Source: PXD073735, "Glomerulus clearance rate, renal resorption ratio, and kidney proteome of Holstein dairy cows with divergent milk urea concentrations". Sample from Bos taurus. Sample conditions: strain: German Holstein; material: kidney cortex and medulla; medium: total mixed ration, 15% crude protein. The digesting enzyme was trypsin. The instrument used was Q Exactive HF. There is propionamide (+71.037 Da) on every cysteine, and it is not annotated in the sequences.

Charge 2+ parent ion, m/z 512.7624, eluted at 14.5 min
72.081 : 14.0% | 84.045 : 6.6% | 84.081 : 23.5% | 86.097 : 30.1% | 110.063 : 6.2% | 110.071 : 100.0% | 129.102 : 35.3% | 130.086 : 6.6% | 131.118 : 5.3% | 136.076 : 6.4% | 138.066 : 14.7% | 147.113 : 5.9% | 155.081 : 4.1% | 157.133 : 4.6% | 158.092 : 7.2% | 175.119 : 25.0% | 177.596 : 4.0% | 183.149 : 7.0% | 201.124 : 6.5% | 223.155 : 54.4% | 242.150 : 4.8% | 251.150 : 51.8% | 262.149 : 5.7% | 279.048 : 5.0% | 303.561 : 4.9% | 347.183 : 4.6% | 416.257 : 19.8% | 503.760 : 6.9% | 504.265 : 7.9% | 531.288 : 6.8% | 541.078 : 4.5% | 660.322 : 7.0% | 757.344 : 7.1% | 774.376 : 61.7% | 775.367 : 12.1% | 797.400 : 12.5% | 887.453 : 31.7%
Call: HLNEDLQR (prob. 0.99)
Elemental formula: C42H69N15O15
Precursor mass error: +0.5 ppm
Cleavages seen: 6 of 7
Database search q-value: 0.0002
Protein match: Carnitine O-palmitoyltransferase 1, muscle isoform (CPT1B, Q58DK1)
Precursor neutral mass: 1023.510 Da
Order not fixed by the main ion series: L6-Q7
Interpreted peaks:
imm. E-18	84.045
imm. L/I	86.097
imm. H	110.071
y1-17	158.092
y1	175.119
a2	223.155
internal-LQ	242.150
b2	251.150
b3-18	347.183
y3	416.257
parent-18(2+)	503.760
parent-18(2+) 13C	504.265
y4	531.288
y5	660.322
y6-17	757.344
y6	774.376
y7	887.453